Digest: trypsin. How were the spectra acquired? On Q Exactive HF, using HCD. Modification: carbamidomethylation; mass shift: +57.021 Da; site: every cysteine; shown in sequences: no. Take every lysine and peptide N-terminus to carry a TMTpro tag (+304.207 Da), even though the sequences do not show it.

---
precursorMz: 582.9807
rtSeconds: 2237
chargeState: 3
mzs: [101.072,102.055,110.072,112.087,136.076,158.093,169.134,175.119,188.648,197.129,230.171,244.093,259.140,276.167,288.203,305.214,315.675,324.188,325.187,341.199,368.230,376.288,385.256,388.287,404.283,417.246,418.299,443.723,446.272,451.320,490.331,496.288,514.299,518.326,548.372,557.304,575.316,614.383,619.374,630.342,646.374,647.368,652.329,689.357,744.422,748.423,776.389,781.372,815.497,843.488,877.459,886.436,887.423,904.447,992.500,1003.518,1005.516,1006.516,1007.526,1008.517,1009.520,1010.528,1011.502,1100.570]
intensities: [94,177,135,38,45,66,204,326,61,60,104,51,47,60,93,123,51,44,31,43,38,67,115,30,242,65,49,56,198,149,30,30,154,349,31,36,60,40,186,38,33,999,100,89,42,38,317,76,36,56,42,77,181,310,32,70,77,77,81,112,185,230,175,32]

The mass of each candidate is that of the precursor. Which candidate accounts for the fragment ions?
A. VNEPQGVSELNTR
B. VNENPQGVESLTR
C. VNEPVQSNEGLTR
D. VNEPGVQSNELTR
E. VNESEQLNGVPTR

(C)

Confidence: 99%
Peak annotations:
m/z 101.072: imm(Q)
m/z 102.055: imm(E)
m/z 112.087: imm(R-NH3)
m/z 158.093: y1-NH3
m/z 169.134: PV-CO internal
m/z 175.119: y1
m/z 197.129: PV internal
m/z 244.093: NE internal
m/z 259.140: y2-NH3
m/z 276.167: y2
m/z 305.214: cleaved tag
m/z 325.187: PVQ internal
m/z 376.288: a1
m/z 404.283: b1
m/z 443.723: y8-H2O++
m/z 446.272: y4
m/z 490.331: a2
m/z 518.326: b2
m/z 557.304: y5-H2O
m/z 575.316: y5
m/z 619.374: a3
m/z 630.342: b3-NH3
m/z 647.368: b3
m/z 689.357: y6
m/z 744.422: b4
m/z 776.389: y7
m/z 815.497: a5
m/z 843.488: b5
m/z 886.436: y8-H2O
m/z 887.423: y8-NH3
m/z 904.447: y8
m/z 1003.518: y9
m/z 1100.570: y10